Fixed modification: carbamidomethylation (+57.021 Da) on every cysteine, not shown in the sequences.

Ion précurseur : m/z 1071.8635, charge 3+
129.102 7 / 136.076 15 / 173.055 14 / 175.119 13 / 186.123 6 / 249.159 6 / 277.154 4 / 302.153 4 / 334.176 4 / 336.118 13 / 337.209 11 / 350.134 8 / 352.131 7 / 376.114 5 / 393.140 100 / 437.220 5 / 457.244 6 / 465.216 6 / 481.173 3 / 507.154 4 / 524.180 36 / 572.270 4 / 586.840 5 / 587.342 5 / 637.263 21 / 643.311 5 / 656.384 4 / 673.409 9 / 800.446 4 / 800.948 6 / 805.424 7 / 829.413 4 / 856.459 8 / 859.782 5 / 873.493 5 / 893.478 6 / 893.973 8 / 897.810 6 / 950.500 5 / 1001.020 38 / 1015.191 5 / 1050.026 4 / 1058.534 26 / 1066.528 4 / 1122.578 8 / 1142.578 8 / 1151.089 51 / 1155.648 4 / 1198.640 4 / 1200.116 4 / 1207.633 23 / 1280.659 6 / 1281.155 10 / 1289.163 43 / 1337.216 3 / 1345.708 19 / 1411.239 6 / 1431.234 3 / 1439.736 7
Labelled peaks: 175.12 -> y1, 673.41 -> y6, 337.21 -> y6++, 873.49 -> y8, 586.84 -> y11++, 800.45 -> y15++, 893.48 -> y17++, 950.50 -> y18++, 1001.02 -> y19++, 1058.53 -> y20++, 1122.58 -> y21++, 1151.09 -> y22++, 1207.63 -> y23++, 1289.16 -> y24++, 1345.71 -> y25++, 1411.24 -> y26++, 1439.74 -> y27++, 173.06 -> b1, 336.12 -> b2, 393.14 -> b3, 524.18 -> b4, 637.26 -> b5, 656.38 -> y6-NH3, 856.46 -> y8-NH3, 1155.65 -> y11-NH3, 1050.03 -> y20-NH3++, 1142.58 -> y22-NH3++, 1280.66 -> y24-NH3++, 1431.23 -> y27-NH3++, 186.12 -> int. GK, 249.16 -> int. IY-CO, 277.15 -> int. IY, 302.15 -> int. GMI, 334.18 -> int. YLG, 352.13 -> int. YGM, 465.22 -> int. YGMI, 136.08 -> immonium Y, 587.34 -> y11++ isotope, 800.95 -> y15++ isotope, 893.97 -> y17++ isotope, 1281.16 -> y24-NH3++ isotope
Interpretation: [Carbamyl]-EYGMIYLGKDTNGENIAESLVAEGLATRR 99%
Modifications: carbamylation on the N-terminus
Elemental formula: C137H221N39O48S
Error: -2.6 ppm
Intensity explained: 87%
Protein: Staphylococcal nuclease domain-containing protein 1 (SND1, Q7KZF4)
Position in protein: 108-136
Residues whose order the peaks leave open: G13-E14, N15-E18, S19-V21, A22-E23, G24-R28

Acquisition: The sample is from Homo sapiens. Recorded for this sample: clinical group: histologically normal; time: fetal; material: ovary; extract: basic reversed-phase peptide fractionation; method: basic reversed-phase fractionation, LTQ Orbitrap Elite; fraction: 17. Digestion: trypsin. Fragmentation method: HCD.